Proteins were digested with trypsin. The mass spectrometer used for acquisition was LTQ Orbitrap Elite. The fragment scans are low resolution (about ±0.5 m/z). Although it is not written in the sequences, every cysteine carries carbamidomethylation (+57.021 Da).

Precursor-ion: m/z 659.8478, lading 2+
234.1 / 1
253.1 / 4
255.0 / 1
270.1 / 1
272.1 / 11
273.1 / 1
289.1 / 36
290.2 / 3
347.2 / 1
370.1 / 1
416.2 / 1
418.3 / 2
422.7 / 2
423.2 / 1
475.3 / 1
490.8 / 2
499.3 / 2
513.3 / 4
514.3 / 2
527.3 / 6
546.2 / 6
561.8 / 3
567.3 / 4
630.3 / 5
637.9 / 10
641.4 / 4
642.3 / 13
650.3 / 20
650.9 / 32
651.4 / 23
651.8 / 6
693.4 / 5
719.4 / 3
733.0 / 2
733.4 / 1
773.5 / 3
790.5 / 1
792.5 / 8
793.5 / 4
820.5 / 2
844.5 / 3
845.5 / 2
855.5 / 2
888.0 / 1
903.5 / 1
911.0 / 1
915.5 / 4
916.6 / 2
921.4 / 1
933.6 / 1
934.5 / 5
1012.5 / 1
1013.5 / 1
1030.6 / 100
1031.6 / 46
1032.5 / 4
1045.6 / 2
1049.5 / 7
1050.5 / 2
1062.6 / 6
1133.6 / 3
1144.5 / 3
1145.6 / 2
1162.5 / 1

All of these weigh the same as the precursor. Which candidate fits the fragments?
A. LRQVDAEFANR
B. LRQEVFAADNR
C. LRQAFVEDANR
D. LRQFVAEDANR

Best fit: B

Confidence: very high, 99%
Assigned peaks:
ion	m/z
b2-NH3	253.1
y2-NH3	272.1
y2	289.1
b7 2+	422.7
y4	475.3
a4	499.3
b4	527.3
y5	546.2
precursor-H2O 2+	650.9
y6	693.4
b6	773.5
y7	792.5
y7 13C	793.5
b7	844.5
b8	915.5
b8 13C	916.6
b9	1030.6
b9 13C	1031.6
y9	1049.5
y9 13C	1050.5
b10	1144.5
b10 13C	1145.6